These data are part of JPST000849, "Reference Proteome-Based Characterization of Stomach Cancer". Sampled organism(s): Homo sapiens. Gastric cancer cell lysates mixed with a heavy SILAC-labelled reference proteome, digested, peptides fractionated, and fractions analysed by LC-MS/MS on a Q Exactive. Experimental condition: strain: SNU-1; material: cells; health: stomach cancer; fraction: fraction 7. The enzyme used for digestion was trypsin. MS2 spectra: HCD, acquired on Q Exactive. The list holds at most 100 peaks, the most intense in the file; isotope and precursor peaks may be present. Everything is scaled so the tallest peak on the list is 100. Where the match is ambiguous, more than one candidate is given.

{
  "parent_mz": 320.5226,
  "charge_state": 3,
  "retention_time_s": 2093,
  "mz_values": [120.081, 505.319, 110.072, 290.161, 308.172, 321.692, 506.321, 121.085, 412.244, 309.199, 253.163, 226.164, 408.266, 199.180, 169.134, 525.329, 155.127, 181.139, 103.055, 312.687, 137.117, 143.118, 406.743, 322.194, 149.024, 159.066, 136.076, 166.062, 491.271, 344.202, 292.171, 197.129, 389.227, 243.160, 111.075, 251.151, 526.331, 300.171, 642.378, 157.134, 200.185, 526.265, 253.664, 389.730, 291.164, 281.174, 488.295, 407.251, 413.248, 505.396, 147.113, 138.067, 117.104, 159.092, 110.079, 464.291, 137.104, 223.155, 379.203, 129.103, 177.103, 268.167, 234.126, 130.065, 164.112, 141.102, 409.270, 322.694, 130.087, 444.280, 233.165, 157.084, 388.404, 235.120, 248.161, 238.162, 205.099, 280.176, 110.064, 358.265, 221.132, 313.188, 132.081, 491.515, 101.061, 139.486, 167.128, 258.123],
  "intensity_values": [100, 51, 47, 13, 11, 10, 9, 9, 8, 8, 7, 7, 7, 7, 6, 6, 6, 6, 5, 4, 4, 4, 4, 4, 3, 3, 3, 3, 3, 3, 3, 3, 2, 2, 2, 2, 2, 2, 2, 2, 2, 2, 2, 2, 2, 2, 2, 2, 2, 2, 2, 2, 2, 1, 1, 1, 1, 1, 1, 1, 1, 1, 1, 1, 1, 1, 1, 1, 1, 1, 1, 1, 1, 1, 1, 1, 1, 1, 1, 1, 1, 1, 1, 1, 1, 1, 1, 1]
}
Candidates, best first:
#1 FGIHPVAGR(+6) (prob. 99%)
Formula: C38[13C]6H68N14O10
Monoisotopic mass: 958.5444 Da
Precursor mass error: +1.6 ppm
Explained intensity: 66%
Backbone bonds with an ion: 8 of 8
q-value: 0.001
Protein match: NAD(P) transhydrogenase, mitochondrial (NNT, Q13423)
Organism: Homo sapiens
Peak identities:
* 181.139 = y1
* 238.162 = y2
* 309.199 = y3
* 408.266 = y4
* 505.319 = y5
* 253.163 = y5^2
* 642.378 = y6
* 406.743 = y8^2
* 205.099 = b2
* 164.112 = y1-17
* 221.132 = y2-17
* 292.171 = y3-17
* 488.295 = y5-17
* 300.171 = b3-18
* 177.103 = a2
* 169.134 = internal PV-28
* 197.129 = internal PV
* 223.155 = internal IH-28
* 235.120 = internal HP
* 251.151 = internal IH
* 268.167 = internal PVA
* 308.172 = internal GIH
* 110.072 = imm H
* 120.081 = imm F
* 111.075 = imm H+i
* 121.085 = imm F+i
* 253.664 = y5^2+i
* 409.270 = y4+i
* 506.321 = y5+i